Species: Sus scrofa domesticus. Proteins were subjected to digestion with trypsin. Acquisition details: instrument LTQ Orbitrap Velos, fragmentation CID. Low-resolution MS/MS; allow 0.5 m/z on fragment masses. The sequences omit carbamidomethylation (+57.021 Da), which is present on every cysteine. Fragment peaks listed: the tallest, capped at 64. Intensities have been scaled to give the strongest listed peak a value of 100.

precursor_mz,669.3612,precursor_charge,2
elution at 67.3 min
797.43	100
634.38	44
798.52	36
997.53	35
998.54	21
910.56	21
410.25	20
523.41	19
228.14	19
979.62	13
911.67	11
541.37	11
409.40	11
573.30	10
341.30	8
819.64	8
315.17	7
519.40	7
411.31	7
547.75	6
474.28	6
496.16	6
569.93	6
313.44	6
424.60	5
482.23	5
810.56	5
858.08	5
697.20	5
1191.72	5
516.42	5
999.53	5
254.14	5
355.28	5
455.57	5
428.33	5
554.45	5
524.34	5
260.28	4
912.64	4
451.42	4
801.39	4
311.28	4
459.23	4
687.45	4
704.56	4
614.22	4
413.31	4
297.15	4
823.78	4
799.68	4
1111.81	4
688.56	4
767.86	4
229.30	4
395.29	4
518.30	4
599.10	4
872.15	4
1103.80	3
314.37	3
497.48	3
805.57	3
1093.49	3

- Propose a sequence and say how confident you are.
  AGVISLYDCVLK
Match confidence: 0.99

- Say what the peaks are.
  b3 = 228.14 | y2 = 260.28 | b4 = 341.30 | b5-H2O = 410.25 | b5 = 428.33 | y4 = 519.40 | b6-H2O = 523.41 | b6-H2O 13C = 524.34 | b6 = 541.37 | y5 = 634.38 | b7 = 704.56 | y6 = 797.43 | y6 13C = 798.52 | b8-H2O = 801.39 | y7 = 910.56 | y7 13C = 911.67 | b9 or y8-H2O = 979.62 | y8 = 997.53 | y8 13C = 998.54